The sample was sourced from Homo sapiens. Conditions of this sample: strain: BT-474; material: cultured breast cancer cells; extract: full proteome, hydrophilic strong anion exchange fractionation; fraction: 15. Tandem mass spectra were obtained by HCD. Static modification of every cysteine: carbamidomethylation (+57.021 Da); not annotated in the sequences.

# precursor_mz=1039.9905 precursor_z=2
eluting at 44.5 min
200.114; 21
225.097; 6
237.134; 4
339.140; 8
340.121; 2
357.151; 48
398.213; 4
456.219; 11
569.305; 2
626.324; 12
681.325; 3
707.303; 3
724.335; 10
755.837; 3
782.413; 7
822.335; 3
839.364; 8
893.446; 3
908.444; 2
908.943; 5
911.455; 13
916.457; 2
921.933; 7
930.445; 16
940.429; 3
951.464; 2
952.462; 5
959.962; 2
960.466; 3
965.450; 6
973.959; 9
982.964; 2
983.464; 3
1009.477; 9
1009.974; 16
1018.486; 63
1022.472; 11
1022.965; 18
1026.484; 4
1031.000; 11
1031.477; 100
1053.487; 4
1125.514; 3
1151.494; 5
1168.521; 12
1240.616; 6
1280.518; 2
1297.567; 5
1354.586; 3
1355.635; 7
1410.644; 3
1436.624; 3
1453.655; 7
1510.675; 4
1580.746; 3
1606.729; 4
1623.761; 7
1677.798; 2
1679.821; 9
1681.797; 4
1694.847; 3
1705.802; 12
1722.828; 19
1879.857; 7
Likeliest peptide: [Carbamyl]-RPTPNDDTLDEGVGLVHSN 99%
Elemental formula: C85H135N27O34 | Precursor error: -0.0 ppm | Cleavages seen: 14 of 18 | From protein: Hydroxymethylglutaryl-CoA synthase, cytoplasmic (HMGCS1, Q01581) | Location: 469-487 | Order not fixed by the main ion series: P2-T3, P4-D6, T8-L9
Fragment matches:
200.11: b1
225.10: int HS
237.13: int VH
339.14: y3-H2O
340.12: y3-NH3
357.15: y3
398.21: b3
456.22: y4
569.31: y5
626.32: y6
707.30: b6-NH3
724.34: b6
755.84: b14++
782.41: y8
822.34: b7-NH3
839.36: b7
893.45: y9-H2O
911.46: y9
921.93: b17-NH3++
930.45: b17++
965.45: b18-NH3++
973.96: b18++
1026.48: y10
1031.48: precursor-NH3++
1053.49: b9
1151.49: b10-NH3
1168.52: b10
1240.62: y12
1297.57: b11
1354.59: b12
1355.64: y13
1436.62: b13-NH3
1453.66: b13
1510.68: b14
1606.73: b15-NH3
1623.76: b15
1705.80: b16-NH3
1722.83: b16
1879.86: y18